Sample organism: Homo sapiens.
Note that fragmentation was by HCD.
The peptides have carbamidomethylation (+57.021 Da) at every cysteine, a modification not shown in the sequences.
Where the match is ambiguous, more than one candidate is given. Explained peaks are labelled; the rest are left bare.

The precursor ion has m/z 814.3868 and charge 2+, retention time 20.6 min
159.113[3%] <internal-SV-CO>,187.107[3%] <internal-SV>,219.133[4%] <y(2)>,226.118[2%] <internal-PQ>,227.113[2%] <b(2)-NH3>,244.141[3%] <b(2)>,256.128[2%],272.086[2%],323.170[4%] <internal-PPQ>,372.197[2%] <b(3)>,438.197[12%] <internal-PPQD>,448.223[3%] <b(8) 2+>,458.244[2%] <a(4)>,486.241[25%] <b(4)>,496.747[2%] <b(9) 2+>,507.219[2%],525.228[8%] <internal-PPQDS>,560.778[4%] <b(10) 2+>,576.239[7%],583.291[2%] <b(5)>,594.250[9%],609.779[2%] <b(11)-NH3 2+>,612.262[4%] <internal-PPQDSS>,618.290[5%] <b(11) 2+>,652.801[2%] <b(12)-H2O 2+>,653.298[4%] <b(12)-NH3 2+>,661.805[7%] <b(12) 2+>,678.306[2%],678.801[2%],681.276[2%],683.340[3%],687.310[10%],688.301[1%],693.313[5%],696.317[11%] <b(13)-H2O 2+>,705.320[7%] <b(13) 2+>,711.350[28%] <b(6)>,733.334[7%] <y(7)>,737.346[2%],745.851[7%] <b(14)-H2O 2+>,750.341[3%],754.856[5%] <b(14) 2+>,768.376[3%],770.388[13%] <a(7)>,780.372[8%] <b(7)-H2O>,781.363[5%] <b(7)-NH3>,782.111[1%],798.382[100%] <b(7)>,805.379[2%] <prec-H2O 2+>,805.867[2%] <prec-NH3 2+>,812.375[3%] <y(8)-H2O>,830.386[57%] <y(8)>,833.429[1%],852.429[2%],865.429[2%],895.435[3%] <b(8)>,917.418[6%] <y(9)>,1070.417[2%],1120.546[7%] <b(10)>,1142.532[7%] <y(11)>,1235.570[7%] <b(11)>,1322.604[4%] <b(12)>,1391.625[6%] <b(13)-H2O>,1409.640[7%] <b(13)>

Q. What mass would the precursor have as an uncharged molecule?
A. The calculation (m/z − 1.00728) × 2 returns 1626.759 Da.

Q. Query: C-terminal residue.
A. T (threonine).

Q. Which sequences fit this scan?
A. {"SRQNPQSPPQDSSVT": "99%"}

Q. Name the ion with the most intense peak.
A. The ion observed at m/z 798.382 is b(7). It represents the first 7 residues (SRQNPQS), charge 1+.

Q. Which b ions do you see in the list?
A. b2, b3, b4, b5, b6, b7, b8, b9, b10, b11, b12, b13 and b14.

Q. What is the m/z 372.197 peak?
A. m/z 372.197: b(3), the first 3 residues (SRQ), charge 1+.